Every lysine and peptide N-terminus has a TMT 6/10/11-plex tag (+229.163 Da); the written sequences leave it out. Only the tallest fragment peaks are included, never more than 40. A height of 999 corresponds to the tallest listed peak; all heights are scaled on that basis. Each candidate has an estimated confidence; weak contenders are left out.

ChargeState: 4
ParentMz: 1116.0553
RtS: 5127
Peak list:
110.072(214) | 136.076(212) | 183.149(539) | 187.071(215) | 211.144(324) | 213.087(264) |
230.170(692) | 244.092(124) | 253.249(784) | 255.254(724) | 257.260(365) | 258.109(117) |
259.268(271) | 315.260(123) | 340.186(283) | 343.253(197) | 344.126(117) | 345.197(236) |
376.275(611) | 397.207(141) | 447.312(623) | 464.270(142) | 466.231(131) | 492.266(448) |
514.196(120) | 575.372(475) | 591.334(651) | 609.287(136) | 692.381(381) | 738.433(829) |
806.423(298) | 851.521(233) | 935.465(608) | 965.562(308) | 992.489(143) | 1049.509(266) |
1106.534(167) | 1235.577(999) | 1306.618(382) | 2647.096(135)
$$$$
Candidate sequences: {"DFVTNEGGGEAPLEGSIPDMTSSTEQYVNLQNIYQAK": "90%"}
Modifications: only the fixed ones; Formula: C188[13C]8H304N46[15N]2O68S; Mass error: +4.2 ppm; Share of listed intensity explained: 77%; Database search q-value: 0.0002; Source protein: NEDD8-activating enzyme E1 regulatory subunit (KIW84_075411, A0A9D4VTM4); Organism: Pisum sativum; Precursor neutral mass: 4460.192 Da; Stretches of unproven order: P12-Q31
Fragment ions: 1235.577 b10; 738.433 y4; 230.170 whole tag; 591.334 b3; 447.312 y2; 376.275 y1; 935.465 b6; 183.149 int PL-CO; 575.372 y3; 492.266 b2; 1306.618 b11; 692.381 b4; 211.144 int PL; 965.562 y6; 806.423 b5; 340.186 int PLE; 1049.509 b8; 213.087 int PD; 345.197 b1; 851.521 y5; 187.071 int EG; 136.076 immonium Y; 1106.534 b9; 992.489 b7; 464.270 a2; 397.207 int PLEG; 244.092 int NE; 344.126 int PDM; 258.109 int EQ

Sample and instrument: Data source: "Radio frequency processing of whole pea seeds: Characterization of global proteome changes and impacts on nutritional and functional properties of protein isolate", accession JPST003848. The sample was sourced from Lathyrus oleraceus subsp. oleraceus. The sample: material: seed protein isolate. Enzyme used for proteolysis: trypsin. Instrument = Q Exactive.